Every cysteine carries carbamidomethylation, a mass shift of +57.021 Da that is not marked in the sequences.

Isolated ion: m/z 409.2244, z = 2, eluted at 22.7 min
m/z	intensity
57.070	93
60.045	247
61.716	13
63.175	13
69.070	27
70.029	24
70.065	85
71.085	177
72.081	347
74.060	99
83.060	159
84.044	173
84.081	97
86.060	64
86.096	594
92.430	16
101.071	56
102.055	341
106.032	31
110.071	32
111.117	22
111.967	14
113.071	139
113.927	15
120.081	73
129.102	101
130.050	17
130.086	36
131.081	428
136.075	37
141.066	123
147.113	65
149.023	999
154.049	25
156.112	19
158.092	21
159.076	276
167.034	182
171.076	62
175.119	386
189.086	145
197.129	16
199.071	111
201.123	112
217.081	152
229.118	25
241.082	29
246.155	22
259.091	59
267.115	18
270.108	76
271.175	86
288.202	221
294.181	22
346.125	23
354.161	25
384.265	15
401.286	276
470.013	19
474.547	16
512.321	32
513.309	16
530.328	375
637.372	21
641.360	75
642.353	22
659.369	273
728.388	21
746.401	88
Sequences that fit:
* ASEEILR	confident
Mods: none | Calculated monoisotopic mass: 816.4341 Da | Explained intensity: 57% | Bond coverage: 6 of 6 | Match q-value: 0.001 | Protein match: DNA gyrase subunit A (gyrA, P48370) | Protein's organism: Helicobacter pylori | Order not shown by the fragments: none
Ion assignments:
L/I immonium	86.10
a2	131.08
y1	175.12
y4	530.33
E immonium	102.06
b2	159.08
y3	401.29
y5	659.37
S immonium	60.05
y2	288.20
E-H2O immonium	84.04
int(SE)	217.08
int(SE-CO)	189.09
b2-H2O	141.07
int(SE-H2O)	199.07
y6	746.40
y2-NH3	271.18
b3-H2O	270.11
y5-H2O	641.36
int(EE)	259.09
y4-H2O	512.32
int(EE-H2O)	241.08
int(SEE)	346.13
y6-H2O	728.39
y1-NH3	158.09

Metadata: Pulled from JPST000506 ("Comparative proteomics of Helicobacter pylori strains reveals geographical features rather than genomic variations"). Experimental condition: organism: Helicobacter pylori. The peptides result from digestion with trypsin.